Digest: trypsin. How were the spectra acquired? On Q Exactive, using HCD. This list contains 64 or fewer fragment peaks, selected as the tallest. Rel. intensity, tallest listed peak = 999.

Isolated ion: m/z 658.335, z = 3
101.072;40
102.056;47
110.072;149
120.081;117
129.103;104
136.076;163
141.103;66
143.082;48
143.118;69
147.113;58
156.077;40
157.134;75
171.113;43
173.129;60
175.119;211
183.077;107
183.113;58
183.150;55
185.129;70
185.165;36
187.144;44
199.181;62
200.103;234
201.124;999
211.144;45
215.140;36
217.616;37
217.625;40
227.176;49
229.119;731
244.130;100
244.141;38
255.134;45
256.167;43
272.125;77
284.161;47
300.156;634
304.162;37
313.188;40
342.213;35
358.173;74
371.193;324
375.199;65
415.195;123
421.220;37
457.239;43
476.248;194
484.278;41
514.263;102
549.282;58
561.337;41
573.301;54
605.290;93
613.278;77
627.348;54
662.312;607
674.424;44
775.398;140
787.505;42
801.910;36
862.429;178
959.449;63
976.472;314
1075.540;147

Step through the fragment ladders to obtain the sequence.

The 3+ precursor ion, m/z 658.335, has neutral mass 1971.983 Da.

y fragments, read from the C-terminus, starting with one water and one proton (19.018):
y1 175.119: +156.101 = R
y2 304.162: +129.043 = E
y3 375.199: +71.037 = A
y4 476.248: +101.049 = T
y5 605.290: +129.042 = E
y6 662.312: +57.022 = G
y7 775.398: +113.086 = L/I
y8 862.429: +87.031 = S
y9 976.472: +114.043 = N
y10 1075.540: +99.068 = V
From the final y ion to the full peptide (MH+): 897.45 = residues not identified by this step

b ions, from the N-terminus, starting at a proton (1.007):
b2 229.119: +228.112 = possibly D + L/I, or E + V, or M + P
b3 300.156: +71.037 = A
b4 371.193: +71.037 = A
b5 484.278: +113.085 = L/I

The complement of y 1075.540 lies 414.18 from b 484.278: residues not identified by this step

These steps get as far as <228.112>AAL<414.18>VNSLGETAER, leaving the gaps open. Mass does not tell L from I, so L stands for either.

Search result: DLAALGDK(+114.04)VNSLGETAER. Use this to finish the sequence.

- DL: calculated 228.111, observed 228.112
- GDK(+114.04): calculated 414.186, observed 414.18
Whole peptide: calculated 1971.986 Da, measured 1971.983.

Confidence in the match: 99%
Identified fragments:
Imm-E 102.056
internal-AA 143.082
internal-LG-CO 143.118
internal-LA-CO 157.134
internal-LG 171.113
y1 175.119
internal-LA 185.129
a2 201.124
b2 229.119
internal-LAA 256.167
b3 300.156
y2 304.162
internal-AALG 313.188
internal-K(+114.04)V 342.213
y3-NH3 358.173
b4 371.193
y3 375.199
internal-GDK(+114.04) 415.195
internal-DK(+114.04)V 457.239
y4 476.248
b5 484.278
internal-GDK(+114.04)V 514.263
y5 605.290
y6 662.312
y7 775.398
y14^2+ 801.910
y8 862.429
y9-NH3 959.449
y9 976.472
y10 1075.540